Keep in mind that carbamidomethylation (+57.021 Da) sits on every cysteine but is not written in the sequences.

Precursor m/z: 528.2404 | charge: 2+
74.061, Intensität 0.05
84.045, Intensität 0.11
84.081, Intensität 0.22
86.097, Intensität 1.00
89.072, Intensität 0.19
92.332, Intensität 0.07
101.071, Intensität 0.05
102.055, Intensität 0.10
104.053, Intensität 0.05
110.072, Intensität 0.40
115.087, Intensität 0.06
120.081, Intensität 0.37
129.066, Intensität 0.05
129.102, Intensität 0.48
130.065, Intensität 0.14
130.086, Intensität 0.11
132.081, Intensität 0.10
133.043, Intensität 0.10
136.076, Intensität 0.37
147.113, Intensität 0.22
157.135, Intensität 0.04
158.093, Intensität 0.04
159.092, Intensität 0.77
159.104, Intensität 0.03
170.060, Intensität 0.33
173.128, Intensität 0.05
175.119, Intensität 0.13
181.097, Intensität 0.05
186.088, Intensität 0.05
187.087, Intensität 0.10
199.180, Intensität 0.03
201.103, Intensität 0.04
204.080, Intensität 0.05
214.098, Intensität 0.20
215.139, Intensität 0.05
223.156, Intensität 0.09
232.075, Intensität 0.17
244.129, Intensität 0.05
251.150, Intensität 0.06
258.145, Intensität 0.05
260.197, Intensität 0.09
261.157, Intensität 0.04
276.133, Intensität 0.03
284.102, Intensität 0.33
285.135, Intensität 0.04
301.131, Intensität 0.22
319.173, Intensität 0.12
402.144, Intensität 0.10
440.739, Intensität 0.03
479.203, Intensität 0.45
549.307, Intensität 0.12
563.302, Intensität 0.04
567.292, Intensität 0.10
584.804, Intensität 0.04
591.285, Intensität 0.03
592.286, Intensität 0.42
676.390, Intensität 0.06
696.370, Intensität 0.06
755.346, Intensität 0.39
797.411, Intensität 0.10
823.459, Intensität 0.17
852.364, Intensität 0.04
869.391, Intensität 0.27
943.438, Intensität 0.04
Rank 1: WNYLCSGR (confident, 99%)
Modifications: only the fixed ones | Formula: C46H66N14O13S | Precursor error: +0.8 ppm | Share of listed intensity explained: 47% | Bond coverage: 6 of 7 | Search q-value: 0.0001 | Species: Mus musculus | Observed mass: 1054.466 Da
Matched peaks:
L/I immonium: 86.097
C(cam) immonium: 133.043
Y immonium: 136.076
y1-NH3+: 158.093
W immonium: 159.092
y1+: 175.119
b2-NH3+: 284.102
b2+: 301.131
y3+: 319.173
y4+: 479.203
y5+: 592.286
y6+: 755.346
y7-NH3+: 852.364
y7+: 869.391

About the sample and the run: Sample from Mus musculus. Lysis in 100 mM sodium carbonate; 20,000 g pellet as membrane fraction solubilised in RIPA; FASP digestion with trypsin/LysC; nano-LC C18 EASY-Spray column on Q Exactive, label-free (LFQ). Sample conditions: strain: 4T1; tumor type: breast cancer; extract: membrane-enriched fraction. Enzymatic digestion was performed using trypsin. Instrument and fragmentation method: Q Exactive, HCD.